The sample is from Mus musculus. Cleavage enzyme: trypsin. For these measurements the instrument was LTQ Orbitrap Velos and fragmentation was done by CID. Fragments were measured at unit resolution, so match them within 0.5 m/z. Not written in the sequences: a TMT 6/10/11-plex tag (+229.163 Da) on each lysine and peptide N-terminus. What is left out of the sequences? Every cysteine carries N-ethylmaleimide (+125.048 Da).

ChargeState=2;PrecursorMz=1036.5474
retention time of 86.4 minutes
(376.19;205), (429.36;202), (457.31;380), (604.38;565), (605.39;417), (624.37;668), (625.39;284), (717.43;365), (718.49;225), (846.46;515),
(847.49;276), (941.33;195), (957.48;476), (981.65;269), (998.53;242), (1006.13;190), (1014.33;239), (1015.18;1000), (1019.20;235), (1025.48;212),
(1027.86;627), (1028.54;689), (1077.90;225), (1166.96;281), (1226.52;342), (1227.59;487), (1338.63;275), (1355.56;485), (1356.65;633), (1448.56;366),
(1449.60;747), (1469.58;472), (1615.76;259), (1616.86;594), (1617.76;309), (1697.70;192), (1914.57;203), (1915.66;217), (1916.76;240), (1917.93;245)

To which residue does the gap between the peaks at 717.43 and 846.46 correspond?
Peak-to-peak difference 129.03; matches glutamate (E), residue mass 129.04.

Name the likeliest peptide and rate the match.
NIFIECTGTDFTK
Confidence: 99%

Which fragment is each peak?
y1+ at 376.19, a2+ at 429.36, b2+ at 457.31, b3+ at 604.38, y3+ at 624.37, y3+ M+1 at 625.39, b4+ at 717.43, b5+ at 846.46, b5+ M+1 at 847.49, y7+ at 998.53, precursor-H2O++ at 1027.86, y8+ at 1226.52, y9-NH3+ at 1338.63, y9+ at 1355.56, b10+ at 1448.56, y11+ at 1615.76

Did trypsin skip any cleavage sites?
None.

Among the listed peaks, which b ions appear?
b2, b3, b4, b5 and b10.

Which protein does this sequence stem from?
Phenylalanine--tRNA ligase beta subunit (Farsb, Q9WUA2), residues 250 to 262.